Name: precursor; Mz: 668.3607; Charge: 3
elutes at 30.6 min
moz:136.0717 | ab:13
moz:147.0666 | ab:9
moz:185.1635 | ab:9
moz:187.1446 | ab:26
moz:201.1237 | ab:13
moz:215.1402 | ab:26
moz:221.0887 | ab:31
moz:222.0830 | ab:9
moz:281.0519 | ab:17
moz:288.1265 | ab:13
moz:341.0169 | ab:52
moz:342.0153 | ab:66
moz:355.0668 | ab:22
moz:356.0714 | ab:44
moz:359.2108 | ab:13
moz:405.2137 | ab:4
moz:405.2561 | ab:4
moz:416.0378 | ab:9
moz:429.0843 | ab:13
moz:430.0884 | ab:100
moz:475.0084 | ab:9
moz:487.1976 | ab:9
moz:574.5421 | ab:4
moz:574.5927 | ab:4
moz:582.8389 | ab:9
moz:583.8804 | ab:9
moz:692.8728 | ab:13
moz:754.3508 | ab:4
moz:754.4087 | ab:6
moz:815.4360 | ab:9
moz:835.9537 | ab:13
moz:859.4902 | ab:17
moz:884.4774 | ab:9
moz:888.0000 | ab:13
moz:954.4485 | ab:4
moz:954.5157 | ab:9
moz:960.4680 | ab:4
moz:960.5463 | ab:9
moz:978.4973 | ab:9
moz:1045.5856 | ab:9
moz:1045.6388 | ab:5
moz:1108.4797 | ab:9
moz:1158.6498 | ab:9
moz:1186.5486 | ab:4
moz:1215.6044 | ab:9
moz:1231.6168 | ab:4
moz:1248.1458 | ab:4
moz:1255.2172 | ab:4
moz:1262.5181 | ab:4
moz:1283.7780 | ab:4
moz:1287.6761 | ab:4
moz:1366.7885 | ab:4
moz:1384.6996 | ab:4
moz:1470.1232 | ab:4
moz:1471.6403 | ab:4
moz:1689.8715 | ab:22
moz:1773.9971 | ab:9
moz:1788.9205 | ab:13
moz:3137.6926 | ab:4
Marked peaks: 187.1446 is a2; 215.1402 is b2; 1689.8715 is y16; 859.4902 is y8; 692.8728 is y13++; 1788.9205 is y17; 1158.6498 is y11; 1287.6761 is y12
Rank 1: TLVASFPELADGLDAVKEK
Confidence: 90%
Chemical formula: C90H147N21O30 | Monoisotopic mass: 2002.0623 Da | Mass error: -1.0 ppm | Share of listed intensity explained: 17% | Observed mass: 2002.060 Da | Stretches of unproven order: T1-L2, A4-F6, L9-D11, G12-K19

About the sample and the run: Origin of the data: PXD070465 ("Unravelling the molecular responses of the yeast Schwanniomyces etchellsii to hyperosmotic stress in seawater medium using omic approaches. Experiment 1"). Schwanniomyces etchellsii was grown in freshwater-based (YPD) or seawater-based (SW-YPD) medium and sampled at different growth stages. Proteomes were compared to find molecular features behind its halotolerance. The sample: organism: Schwanniomyces etchellsii; strain: CECT 11406; material: yeast cells. Proteolysis: trypsin. The instrument was TripleTOF 6600+.